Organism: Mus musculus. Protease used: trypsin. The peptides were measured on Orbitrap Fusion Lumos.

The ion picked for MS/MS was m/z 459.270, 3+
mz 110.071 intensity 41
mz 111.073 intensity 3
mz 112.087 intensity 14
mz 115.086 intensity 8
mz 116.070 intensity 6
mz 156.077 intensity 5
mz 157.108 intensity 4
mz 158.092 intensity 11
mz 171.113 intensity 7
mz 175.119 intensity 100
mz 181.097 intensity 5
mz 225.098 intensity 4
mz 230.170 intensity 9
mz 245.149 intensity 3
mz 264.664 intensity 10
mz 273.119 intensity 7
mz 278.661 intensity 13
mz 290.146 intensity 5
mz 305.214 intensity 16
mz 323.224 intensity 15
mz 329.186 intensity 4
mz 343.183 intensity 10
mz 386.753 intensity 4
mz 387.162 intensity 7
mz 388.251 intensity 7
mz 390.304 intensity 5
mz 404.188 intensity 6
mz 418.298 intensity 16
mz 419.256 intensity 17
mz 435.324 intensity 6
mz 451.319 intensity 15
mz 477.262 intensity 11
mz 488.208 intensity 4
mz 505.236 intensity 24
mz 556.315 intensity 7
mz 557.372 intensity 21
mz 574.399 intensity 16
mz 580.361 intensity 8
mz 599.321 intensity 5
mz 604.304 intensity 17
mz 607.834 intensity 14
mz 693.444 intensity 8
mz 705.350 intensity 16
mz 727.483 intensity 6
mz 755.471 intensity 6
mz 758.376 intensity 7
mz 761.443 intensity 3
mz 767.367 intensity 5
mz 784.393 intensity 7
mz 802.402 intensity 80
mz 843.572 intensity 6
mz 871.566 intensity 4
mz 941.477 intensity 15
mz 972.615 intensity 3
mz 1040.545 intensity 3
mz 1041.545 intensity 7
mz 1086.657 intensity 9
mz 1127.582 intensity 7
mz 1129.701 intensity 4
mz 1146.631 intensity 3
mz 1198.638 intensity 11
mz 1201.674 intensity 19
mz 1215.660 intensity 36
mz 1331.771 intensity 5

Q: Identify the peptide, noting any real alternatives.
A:
- [TMTpro]-LRPTVTNDR 99%

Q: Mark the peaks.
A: Imm-R-17 112.087, y(1)-18 157.108, y(1)-17 158.092, y(1) 175.119, y(2)-17 273.119, y(2) 290.146, cleaved tag 305.214, b(4)^2+ 386.753, y(3)-17 387.162, a(1) 390.304, y(3) 404.188, b(1) 418.298, y(4)-17 488.208, y(4) 505.236, b(2)-17 557.372, b(2) 574.399, y(5) 604.304, y(6) 705.350, b(4)-17 755.471, y(7)-18 784.393, y(7) 802.402, a(5) 843.572, b(5) 871.566, y(8)-17 941.477, b(6) 972.615, b(7) 1086.657, b(8) 1201.674

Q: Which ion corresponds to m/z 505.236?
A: The peak at m/z 505.236 comes from y(4), that is, the last 4 residues (TNDR), charge 1+.

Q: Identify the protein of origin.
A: BAR/IMD domain-containing adapter protein 2-like 1 (Baiap2l1, Q9DBJ3), residues 500 to 508 (shared; other genes: 1).

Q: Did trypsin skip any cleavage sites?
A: No.